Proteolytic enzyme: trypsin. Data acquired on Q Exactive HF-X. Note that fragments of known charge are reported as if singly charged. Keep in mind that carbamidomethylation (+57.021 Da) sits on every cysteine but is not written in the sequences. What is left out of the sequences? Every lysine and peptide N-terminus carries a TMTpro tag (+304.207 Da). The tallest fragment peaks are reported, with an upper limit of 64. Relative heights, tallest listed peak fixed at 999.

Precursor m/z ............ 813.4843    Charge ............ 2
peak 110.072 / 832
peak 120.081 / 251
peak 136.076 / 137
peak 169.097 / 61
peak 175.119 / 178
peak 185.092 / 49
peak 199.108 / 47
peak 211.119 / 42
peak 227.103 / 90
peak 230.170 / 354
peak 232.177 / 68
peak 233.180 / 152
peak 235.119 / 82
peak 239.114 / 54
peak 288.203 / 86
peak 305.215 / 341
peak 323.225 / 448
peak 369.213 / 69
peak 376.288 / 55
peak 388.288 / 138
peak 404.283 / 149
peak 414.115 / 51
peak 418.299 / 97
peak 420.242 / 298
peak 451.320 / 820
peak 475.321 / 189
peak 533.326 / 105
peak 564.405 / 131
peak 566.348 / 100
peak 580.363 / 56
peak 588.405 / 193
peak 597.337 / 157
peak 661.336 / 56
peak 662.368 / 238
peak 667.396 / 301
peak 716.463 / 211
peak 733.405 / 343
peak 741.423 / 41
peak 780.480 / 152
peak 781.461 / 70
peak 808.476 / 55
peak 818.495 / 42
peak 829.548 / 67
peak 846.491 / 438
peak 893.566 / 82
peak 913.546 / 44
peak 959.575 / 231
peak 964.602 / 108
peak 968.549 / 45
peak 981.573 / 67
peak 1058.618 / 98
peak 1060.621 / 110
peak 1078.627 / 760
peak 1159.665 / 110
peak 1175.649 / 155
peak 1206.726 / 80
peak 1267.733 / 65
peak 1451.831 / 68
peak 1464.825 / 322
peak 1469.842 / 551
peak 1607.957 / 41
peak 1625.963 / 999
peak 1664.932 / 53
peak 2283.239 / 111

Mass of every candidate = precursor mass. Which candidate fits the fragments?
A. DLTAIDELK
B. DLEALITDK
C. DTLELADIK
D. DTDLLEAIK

B.

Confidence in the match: confident, 99%
Fragment annotation: 305.215 intact tag, 420.242 b1, 451.320 y1, 533.326 b2, 566.348 y2, 662.368 b3, 667.396 y3, 733.405 b4, 780.480 y4, 818.495 a5, 846.491 b5, 893.566 y5, 959.575 b6, 964.602 y6, 1060.621 b7, 1175.649 b8, 1206.726 y8, 1625.963 p